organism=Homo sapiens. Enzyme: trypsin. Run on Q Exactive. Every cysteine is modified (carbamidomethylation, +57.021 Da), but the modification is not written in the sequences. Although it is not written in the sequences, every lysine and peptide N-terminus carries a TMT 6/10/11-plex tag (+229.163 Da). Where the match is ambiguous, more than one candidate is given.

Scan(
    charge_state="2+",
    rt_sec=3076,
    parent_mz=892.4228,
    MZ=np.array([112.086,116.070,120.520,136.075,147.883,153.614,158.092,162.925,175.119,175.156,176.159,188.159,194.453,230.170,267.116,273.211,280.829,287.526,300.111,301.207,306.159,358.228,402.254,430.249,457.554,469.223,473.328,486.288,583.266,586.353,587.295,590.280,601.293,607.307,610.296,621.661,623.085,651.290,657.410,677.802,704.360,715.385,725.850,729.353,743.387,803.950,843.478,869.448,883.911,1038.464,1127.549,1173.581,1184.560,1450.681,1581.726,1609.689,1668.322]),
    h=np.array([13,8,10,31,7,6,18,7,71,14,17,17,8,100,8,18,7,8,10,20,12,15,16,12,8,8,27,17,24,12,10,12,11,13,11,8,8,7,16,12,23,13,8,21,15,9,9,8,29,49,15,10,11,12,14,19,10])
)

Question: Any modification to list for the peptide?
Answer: No, nothing to report.

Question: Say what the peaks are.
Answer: 175.12 = y1+, 306.16 = y2+, 469.22 = y3+, 583.27 = y4+, 1038.46 = y9+, 677.80 = y11++, 301.21 = b1+, 430.25 = b2+, 590.28 = b3+, 601.29 = b9++, 158.09 = y1-NH3+, 729.35 = b4-NH3+, 1184.56 = b9-NH3+, 273.21 = a1+, 402.25 = a2+, 883.91 = parent-NH3++, 112.09 = imm. R-NH3, 136.08 = imm. Y, 230.17 = intact tag

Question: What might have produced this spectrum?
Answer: {"AECRPAASENYMR": 0.99}
Further peaks fit a co-eluting peptide: QQQEPTGEPSPK (2+), giving 473.33 = y2+, 486.29 = b2+, 657.41 = y4+, 743.39 = b4+, 843.48 = y6+, 1127.55 = b8+